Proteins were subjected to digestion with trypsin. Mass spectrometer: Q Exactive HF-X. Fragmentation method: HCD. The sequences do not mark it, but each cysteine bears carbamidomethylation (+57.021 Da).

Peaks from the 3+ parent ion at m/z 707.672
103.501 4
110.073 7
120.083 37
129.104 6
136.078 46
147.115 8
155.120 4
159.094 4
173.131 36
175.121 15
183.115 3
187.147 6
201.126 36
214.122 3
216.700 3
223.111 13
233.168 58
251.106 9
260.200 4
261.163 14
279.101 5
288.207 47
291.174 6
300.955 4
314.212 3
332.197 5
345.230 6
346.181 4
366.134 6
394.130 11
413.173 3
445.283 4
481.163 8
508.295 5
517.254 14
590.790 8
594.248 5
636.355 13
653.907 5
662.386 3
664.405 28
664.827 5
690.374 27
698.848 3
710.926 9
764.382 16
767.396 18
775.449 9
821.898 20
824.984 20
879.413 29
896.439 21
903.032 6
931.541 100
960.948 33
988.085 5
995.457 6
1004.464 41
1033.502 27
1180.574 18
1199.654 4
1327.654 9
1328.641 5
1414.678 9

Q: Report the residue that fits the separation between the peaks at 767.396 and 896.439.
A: The peaks are 129.043 apart, matching glutamate (E) with residue mass 129.043.

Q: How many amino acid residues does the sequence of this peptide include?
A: It contains 18 residues.

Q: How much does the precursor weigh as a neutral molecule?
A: 2119.994 Da, from (m/z − 1.00728) × 3.

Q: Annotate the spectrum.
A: [(175.121, "y1+ +R"), (288.207, "y2+ +I"), (345.230, "y3+ +G"), (508.295, "y4+ +Y"), (636.355, "y6+ +GA"), (767.396, "y7+ +M"), (896.439, "y8+ +E"), (1033.502, "y9+ +H"), (517.254, "y9++"), (1180.574, "y10+ +F"), (590.790, "y10++"), (1327.654, "y11+ +F"), (1414.678, "y12+ +S"), (764.382, "y13++ +L"), (821.898, "y14++ +D"), (879.413, "y15++ +D"), (960.948, "y16++ +Y"), (1004.464, "y17++ +S"), (201.126, "b2+ +IS"), (594.248, "b5+ +YDD"), (995.457, "y17-H2O++"), (183.115, "b2-H2O+"), (346.181, "b3-H2O+"), (173.131, "a2+"), (223.111, "int. SY-CO"), (251.106, "int. SY"), (279.101, "int. YD"), (366.134, "int. SYD"), (394.130, "int. YDD"), (481.163, "int. SYDD"), (110.073, "H immonium"), (120.083, "F immonium"), (136.078, "Y immonium")]

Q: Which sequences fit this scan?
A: ISYDDLSFFHEMGAYGIR
Confidence: very high, 99%
Runners-up: none found

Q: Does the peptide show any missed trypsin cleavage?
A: No, none.

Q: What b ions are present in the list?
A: b2 and b5.

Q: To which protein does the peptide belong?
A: DUF871 domain-containing protein (CKN69_07580, A0A7Z8G538, Carnobacterium divergens), residues 79 to 96 (not unique: other genes encoding it, 1).